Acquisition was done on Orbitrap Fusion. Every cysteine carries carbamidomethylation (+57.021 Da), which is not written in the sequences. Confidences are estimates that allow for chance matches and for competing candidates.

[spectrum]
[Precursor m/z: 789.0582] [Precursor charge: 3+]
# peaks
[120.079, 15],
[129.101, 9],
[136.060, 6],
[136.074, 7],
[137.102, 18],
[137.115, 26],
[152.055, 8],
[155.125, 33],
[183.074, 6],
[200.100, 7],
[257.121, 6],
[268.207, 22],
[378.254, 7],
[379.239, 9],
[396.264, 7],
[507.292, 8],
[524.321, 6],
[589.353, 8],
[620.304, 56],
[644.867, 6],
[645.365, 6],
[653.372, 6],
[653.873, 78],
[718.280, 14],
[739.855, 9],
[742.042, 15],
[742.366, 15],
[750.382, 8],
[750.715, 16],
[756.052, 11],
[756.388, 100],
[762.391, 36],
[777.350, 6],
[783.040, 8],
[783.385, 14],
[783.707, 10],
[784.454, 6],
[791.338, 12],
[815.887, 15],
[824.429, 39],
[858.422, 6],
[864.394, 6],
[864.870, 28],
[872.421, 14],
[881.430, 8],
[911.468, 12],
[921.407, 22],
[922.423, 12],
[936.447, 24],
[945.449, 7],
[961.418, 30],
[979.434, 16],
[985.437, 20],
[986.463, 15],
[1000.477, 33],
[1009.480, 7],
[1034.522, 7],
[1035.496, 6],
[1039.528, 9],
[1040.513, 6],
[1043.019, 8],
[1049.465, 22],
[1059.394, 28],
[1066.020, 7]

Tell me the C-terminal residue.
K = lysine.

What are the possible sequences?
AQNGR[Label:13C(6)15N(4)]T[Phospho]PEDER[Label:13C(6)15N(4)]NLFIQQIK[Label:13C(6)15N(2)]
Reliability: high, 99%
Competing matches: none

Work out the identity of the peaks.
{"y1 +K[Label:13C(6)15N(2)]": 155.13, "y2 +I": 268.21, "y3 +Q": 396.26, "y4 +Q": 524.32, "y9(2+)": 589.35, "y10(2+) +E": 653.87, "y13(2+) +PED": 824.43, "b2 +AQ": 200.10, "b6": 718.28, "b9 +PED": 1059.39, "b13(2+)": 791.34, "b14(2+) +F": 864.87, "b15(2+) +I": 921.41, "b16(2+) +Q": 985.44, "b17(2+) +Q": 1049.47, "y1-H2O": 137.12, "y3-H2O": 378.25, "y3-NH3": 379.24, "y4-NH3": 507.29, "y10-H2O(2+)": 644.87, "y10-NH3(2+)": 645.37, "y17-H3PO4(2+)": 1034.52, "b2-NH3": 183.07, "b6-H3PO4": 620.30, "b9-H3PO4": 961.42, "b14-H3PO4(2+)": 815.89, "b15-H3PO4(2+)": 872.42, "b16-H3PO4(2+)": 936.45, "b17-H3PO4(2+)": 1000.48, "precursor-H3PO4(3+)": 756.39, "precursor-H2O(3+)": 783.04, "QQ internal": 257.12, "imm. F": 120.08, "precursor-H2O(3+) 13C": 783.39, "precursor-H2O(3+) 13C2": 783.71}

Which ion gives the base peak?
That's precursor-H3PO4(3+) at m/z 756.388, in other words the whole peptide after loss of phosphoric acid.

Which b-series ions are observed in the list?
b2, b6, b9, b13, b14, b15, b16 and b17.